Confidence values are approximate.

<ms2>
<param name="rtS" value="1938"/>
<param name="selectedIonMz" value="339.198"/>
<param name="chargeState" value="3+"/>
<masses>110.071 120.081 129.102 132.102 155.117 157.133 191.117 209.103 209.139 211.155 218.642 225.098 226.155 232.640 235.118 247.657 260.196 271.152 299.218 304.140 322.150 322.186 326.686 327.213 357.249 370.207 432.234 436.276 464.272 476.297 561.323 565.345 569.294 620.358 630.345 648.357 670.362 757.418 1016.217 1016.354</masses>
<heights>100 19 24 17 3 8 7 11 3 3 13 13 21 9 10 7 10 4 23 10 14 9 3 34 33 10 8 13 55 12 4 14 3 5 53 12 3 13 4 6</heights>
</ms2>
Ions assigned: 110.071 = immonium H; 120.081 = b2-NH3²⁺; 132.102 = y1; 209.103 = AH internal; 225.098 = SH internal; 232.640 = b4²⁺; 235.118 = HP internal; 299.218 = a3; 304.140 = HPS-H2O internal; 322.150 = HPS internal; 327.213 = b3; 436.276 = a4; 464.272 = b4; 561.323 = b5; 620.358 = a6; 630.345 = b6-H2O; 648.357 = b6
Match: RVAHPSHVL - 98%
Modified residues: none
Elemental formula: C45H74N16O11
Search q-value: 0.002
Neutral mass: 1014.572 Da
Stretches of unproven order: R1-A3, H7-V8

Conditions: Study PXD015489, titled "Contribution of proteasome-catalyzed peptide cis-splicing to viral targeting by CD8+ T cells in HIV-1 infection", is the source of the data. This one is from Homo sapiens. Prep note: protease digestion skipped. The instrument in this experiment was Orbitrap Fusion Lumos.